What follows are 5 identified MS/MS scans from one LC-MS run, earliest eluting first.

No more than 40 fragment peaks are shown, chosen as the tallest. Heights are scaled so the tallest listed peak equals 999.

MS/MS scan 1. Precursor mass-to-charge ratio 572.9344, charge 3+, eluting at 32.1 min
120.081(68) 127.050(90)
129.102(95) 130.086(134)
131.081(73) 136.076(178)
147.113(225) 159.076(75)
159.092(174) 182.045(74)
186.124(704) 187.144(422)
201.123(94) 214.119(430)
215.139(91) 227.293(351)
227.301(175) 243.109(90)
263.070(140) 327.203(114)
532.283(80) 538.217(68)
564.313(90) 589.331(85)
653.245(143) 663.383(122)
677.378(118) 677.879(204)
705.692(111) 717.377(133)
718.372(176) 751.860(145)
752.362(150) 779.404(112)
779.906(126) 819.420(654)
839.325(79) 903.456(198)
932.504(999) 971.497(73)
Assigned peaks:
| m/z | ion |
|---|---|
| 147.113 | y1 +K |
| 538.217 | y4 +DM[+15.9949]E |
| 653.245 | y5 +D |
| 839.325 | y6 +W |
| 663.383 | b6 |
| 129.102 | y1-H2O |
| 130.086 | y1-NH3 |
| 532.283 | b5-H2O |
| 215.139 | a2 |
| 159.092 | W immonium |
Matches:
1. IEHGIITNWDDM[+15.9949]EK | 0.90
Molecular formula: C74H113N19O26S

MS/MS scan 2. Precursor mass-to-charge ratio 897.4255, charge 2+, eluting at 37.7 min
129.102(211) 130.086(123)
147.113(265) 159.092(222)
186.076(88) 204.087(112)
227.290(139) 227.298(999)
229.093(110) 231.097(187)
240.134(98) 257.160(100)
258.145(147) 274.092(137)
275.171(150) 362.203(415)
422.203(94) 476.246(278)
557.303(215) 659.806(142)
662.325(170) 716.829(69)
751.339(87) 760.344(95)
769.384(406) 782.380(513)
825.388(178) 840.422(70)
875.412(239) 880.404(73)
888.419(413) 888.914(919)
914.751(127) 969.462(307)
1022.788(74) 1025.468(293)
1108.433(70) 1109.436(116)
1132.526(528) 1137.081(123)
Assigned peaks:
| m/z | ion |
|---|---|
| 147.113 | y1 +K |
| 275.171 | y2 +Q |
| 362.203 | y3 +S |
| 476.246 | y4 +N |
| 662.325 | y5 +W |
| 825.388 | y6 +Y |
| 1025.468 | y8 +AE |
| 782.380 | y13^2 |
| 231.097 | b2 +TE |
| 557.303 | b5 +LGR |
| 769.384 | b7 +PD |
| 840.422 | b8 +A |
| 969.462 | b9 +E |
| 1132.526 | b10 +Y |
| 659.806 | b11^2 +W |
| 716.829 | b12^2 +N |
| 760.344 | b13^2 +S |
| 129.102 | y1-H2O |
| 130.086 | y1-NH3 |
| 257.160 | y2-H2O |
| 258.145 | y2-NH3 |
| 751.339 | b13-H2O^2 |
| 888.419 | prec-H2O^2 |
| 888.914 | prec-NH3^2 |
| 159.092 | W immonium |
Matches:
1. TELGRPDAEYWNSQK | 0.99
Molecular formula: C78H116N22O27

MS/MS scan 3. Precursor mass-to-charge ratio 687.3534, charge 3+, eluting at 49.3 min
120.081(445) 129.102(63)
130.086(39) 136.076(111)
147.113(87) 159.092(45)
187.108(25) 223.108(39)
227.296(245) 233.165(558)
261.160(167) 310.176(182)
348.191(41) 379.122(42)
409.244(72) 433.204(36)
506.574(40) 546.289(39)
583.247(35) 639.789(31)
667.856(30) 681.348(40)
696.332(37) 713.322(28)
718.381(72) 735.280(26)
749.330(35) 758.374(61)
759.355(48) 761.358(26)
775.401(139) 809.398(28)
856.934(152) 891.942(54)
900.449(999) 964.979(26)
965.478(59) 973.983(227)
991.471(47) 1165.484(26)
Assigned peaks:
| m/z | ion |
|---|---|
| 147.113 | y1 +K |
| 310.176 | y2 +Y |
| 409.244 | y3 +V |
| 667.856 | y11^2 |
| 718.381 | y12^2 +T |
| 775.401 | y13^2 +N |
| 856.934 | y14^2 +Y |
| 900.449 | y15^2 +S |
| 973.983 | y16^2 +F |
| 261.160 | b2 +LF |
| 348.191 | b3 +S |
| 713.322 | b12^2 |
| 129.102 | y1-H2O |
| 130.086 | y1-NH3 |
| 891.942 | y15-NH3^2 |
| 964.979 | y16-H2O^2 |
| 965.478 | y16-NH3^2 |
| 761.358 | b13-NH3^2 |
| 233.165 | a2 |
| 681.348 | prec-H2O^3 |
| 120.081 | F immonium |
| 136.076 | Y immonium |
Matches:
1. LFSYNTQGRDNELLVYK | 0.99
Molecular formula: C93H142N24O29
Organism: Homo sapiens

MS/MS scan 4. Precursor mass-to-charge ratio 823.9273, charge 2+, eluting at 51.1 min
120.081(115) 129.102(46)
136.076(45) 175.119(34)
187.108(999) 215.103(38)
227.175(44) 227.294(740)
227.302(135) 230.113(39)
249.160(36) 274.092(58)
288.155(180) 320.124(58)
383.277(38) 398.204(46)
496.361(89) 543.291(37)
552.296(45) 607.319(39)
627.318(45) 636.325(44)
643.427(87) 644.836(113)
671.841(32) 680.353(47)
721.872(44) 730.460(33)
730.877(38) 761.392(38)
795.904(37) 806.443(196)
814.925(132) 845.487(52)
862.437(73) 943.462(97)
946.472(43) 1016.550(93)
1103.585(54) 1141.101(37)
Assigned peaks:
| m/z | ion |
|---|---|
| 187.108 | y2 +PA |
| 288.155 | y3 +T |
| 383.277 | b3 +RLL |
| 496.361 | b4 +L |
| 643.427 | b5 +F |
| 730.460 | b6 +S |
| 845.487 | b7 +D |
| 1016.550 | b9 +GN |
| 1103.585 | b10 +S |
| 552.296 | b10^2 |
| 644.836 | b12^2 +QG |
| 680.353 | b13^2 +A |
| 730.877 | b14^2 +T |
| 398.204 | y5-H2O |
| 543.291 | b10-H2O^2 |
| 607.319 | b11-H2O^2 |
| 636.325 | b12-NH3^2 |
| 671.841 | b13-NH3^2 |
| 721.872 | b14-H2O^2 |
| 814.925 | prec-H2O^2 |
| 227.175 | int(LL) |
| 230.113 | int(GAT) |
| 120.081 | F immonium |
Matches:
1. RLLLFSDGNSQGATPA | 0.99
Molecular formula: C71H115N21O24
Organism: Homo sapiens

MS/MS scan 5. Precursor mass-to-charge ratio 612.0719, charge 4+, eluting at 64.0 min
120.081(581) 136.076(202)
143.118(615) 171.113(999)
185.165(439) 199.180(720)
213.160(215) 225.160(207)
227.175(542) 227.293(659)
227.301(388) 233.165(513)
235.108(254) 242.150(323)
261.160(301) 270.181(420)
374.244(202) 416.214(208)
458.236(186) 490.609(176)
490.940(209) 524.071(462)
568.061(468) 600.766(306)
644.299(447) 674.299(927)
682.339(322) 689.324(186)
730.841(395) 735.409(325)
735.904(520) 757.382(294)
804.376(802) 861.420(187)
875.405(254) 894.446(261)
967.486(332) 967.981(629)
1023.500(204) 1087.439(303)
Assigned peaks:
| m/z | ion |
|---|---|
| 458.236 | y4 |
| 644.299 | y6 +N[+0.9840]A |
| 757.382 | y7 +L |
| 735.904 | y13^2 |
| 490.940 | y13^3 |
| 894.446 | y16^2 +SDD |
| 967.981 | y17^2 +F |
| 171.113 | b2 +VA |
| 270.181 | b3 +V |
| 1023.500 | y18-NH3^2 |
| 143.118 | a2 |
| 374.244 | int(FLL) |
| 120.081 | F immonium |
Matches:
1. VAVIQFSDDPKVEFLLN[+0.9840]AHSSK | 0.85
Molecular formula: C111H173N27O35
Organism: Homo sapiens

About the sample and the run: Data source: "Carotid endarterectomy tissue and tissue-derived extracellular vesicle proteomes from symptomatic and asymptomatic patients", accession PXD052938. Source organism: Homo sapiens. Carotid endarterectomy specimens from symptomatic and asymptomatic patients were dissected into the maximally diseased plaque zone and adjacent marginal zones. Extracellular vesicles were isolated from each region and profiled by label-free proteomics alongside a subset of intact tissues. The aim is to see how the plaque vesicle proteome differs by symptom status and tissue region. The digest was prepared with trypsin. Mass spectrometer: Orbitrap Exploris 480. Fragmentation method: HCD.